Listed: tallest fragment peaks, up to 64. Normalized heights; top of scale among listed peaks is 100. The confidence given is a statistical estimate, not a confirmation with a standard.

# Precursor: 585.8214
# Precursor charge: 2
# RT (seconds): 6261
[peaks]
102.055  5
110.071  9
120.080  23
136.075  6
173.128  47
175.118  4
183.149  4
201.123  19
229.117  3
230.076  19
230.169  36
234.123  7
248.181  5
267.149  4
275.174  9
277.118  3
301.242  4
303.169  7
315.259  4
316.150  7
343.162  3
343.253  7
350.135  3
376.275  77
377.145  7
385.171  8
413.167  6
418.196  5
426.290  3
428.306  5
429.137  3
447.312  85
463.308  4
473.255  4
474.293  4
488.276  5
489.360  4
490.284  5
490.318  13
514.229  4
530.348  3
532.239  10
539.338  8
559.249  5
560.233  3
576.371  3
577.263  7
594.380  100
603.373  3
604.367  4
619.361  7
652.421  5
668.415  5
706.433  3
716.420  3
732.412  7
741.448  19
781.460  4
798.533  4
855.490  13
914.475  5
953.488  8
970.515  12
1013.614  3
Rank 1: SLDNFFAK(+229.16) (very strong, 99%)
PTMs: a TMT 6/10/11-plex tag on K8
Monoisotopic mass: 1169.6284 Da
Error: -0.1 ppm
From protein: CDV3 homolog (CDV3, A0ABI8A2U5)
Residues: 8-15
Organism: Felis catus
Precursor neutral mass: 1169.628 Da
Residues whose order the peaks leave open: S1-L2
Peak assignments: {"594.380": "y(3)+", "447.312": "y(2)+", "376.275": "y(1)+", "173.128": "a(2)+", "230.169": "whole tag", "120.080": "imm(F)", "741.448": "y(4)+", "230.076": "int. DN", "201.123": "b(2)+", "855.490": "y(5)+", "970.515": "y(6)+", "953.488": "y(6)-NH3+", "316.150": "b(3)+", "577.263": "b(5)+", "377.145": "int. DNF", "413.167": "b(4)-NH3+", "559.249": "b(5)-H2O+", "560.233": "b(5)-NH3+", "343.162": "int. LDN", "229.117": "int. LD", "576.371": "y(3)-H2O+"}

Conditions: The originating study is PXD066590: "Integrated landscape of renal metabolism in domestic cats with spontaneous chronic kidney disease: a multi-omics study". Biological source: Felis catus. Sample conditions: material: kidney cortex. enzyme=trypsin. MS/MS acquired on Orbitrap Fusion Lumos.